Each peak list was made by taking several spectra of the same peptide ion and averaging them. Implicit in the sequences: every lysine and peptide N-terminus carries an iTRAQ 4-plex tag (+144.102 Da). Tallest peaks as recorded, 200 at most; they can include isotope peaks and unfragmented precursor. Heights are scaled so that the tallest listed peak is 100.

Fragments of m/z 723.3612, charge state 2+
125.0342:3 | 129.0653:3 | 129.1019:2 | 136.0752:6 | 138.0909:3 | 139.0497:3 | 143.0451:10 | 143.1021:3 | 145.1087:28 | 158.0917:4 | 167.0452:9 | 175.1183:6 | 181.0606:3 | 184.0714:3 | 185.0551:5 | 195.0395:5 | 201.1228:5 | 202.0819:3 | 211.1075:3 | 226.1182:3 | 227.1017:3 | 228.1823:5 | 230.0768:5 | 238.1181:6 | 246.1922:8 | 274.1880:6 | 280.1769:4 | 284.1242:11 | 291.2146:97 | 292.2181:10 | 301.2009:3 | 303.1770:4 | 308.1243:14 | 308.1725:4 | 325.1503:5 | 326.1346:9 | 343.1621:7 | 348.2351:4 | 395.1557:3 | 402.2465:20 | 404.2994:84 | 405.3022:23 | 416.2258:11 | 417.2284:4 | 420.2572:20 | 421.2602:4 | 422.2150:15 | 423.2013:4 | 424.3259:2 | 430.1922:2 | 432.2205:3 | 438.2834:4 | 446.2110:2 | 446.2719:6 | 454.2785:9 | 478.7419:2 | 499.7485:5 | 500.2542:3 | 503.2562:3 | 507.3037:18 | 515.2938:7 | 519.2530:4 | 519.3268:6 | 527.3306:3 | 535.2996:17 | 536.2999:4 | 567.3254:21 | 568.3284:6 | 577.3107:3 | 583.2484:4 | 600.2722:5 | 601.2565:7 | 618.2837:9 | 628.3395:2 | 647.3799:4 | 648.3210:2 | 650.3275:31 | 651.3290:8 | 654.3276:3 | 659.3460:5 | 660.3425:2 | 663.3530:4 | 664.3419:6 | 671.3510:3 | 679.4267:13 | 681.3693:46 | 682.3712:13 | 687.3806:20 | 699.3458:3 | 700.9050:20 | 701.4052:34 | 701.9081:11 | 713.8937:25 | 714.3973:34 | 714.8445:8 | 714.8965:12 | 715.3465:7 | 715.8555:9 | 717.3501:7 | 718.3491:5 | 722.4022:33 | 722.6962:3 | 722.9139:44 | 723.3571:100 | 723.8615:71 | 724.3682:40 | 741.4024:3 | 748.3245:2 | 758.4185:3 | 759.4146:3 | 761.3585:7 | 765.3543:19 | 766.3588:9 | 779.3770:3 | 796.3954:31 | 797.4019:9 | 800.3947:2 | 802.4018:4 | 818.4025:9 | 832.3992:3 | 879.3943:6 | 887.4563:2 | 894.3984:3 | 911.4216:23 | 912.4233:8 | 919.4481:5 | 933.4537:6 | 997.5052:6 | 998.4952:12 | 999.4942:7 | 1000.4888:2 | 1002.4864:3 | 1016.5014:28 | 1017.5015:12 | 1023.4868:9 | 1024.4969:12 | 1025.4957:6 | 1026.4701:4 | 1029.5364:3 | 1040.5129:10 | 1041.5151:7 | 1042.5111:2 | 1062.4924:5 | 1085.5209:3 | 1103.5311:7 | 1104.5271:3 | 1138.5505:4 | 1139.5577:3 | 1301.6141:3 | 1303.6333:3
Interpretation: YNIDDNFEK [near certain, 99%]
Modifications: only the fixed ones
Theoretical neutral mass: 1444.7078 Da
Bonds covered: 8 of 8
Order taken from the database: none
Annotated peaks: 291.2146 [y1 +K], 420.2572 [y2 +E], 567.3254 [y3 +F], 681.3693 [y4 +N], 796.3954 [y5 +D], 911.4216 [y6 +D], 1024.4969 [y7 +I], 1138.5505 [y8 +N], 308.1725 [b1 +Y], 422.2150 [b2 +N], 535.2996 [b3 +I], 650.3275 [b4 +D], 765.3543 [b5 +D], 879.3943 [b6 +N], 1026.4701 [b7 +F], 274.1880 [y1-NH3], 402.2465 [y2-H2O], 663.3530 [y4-H2O], 664.3419 [y4-NH3], 894.3984 [y6-NH3], 748.3245 [b5-NH3], 280.1769 [a1], 507.3037 [a3], 714.8445 [precursor-NH3^2], 723.3571 [precursor^2], 343.1621 [int NID], 136.0752 [immonium Y], 145.1087 [cleaved tag], 292.2181 [y1 M+1], 421.2602 [y2 M+1], 536.2999 [b3 M+1], 568.3284 [y3 M+1], 651.3290 [b4 M+1], 682.3712 [y4 M+1], 715.3465 [precursor-NH3^2 M+1], 715.8555 [precursor-NH3^2 M+2], 723.8615 [precursor^2 M+1], 724.3682 [precursor^2 M+2], 766.3588 [b5 M+1], 797.4019 [y5 M+1], 912.4233 [y6 M+1], 1025.4957 [y7 M+1], 1139.5577 [y8 M+1]

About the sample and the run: The sample derives from Plasmodium falciparum. The fragmentation method was HCD.